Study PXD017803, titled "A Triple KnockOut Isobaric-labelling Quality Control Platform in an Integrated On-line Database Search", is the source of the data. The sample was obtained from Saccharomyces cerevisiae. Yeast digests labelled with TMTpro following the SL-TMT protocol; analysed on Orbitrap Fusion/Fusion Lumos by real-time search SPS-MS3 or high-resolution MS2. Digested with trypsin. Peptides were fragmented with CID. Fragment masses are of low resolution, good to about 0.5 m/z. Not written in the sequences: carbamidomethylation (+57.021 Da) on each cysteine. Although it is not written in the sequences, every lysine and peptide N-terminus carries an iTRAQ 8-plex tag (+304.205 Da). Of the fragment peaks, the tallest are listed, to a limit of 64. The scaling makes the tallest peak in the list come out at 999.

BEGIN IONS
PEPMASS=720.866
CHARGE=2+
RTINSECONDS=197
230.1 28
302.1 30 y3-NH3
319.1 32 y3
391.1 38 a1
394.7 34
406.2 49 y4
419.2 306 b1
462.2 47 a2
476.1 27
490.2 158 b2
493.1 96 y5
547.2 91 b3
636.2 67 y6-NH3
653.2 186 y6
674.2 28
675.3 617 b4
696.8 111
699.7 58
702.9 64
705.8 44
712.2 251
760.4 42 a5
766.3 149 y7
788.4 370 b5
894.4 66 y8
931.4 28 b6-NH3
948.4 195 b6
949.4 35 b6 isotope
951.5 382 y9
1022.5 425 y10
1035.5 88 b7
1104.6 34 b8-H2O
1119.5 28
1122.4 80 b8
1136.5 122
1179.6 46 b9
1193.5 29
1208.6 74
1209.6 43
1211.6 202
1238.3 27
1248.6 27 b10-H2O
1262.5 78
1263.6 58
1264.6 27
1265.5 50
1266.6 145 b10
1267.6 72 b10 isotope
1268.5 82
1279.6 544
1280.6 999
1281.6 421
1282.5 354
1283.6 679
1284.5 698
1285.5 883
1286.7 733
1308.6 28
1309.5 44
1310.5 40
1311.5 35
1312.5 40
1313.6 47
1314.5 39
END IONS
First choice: NAGQICSSGSR [confident]
Modified residues: only the fixed ones
Formula: C49[13C]7H97N20[15N]O21S
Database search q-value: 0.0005
Neutral mass: 1439.717 Da
Residues the ladder does not order: none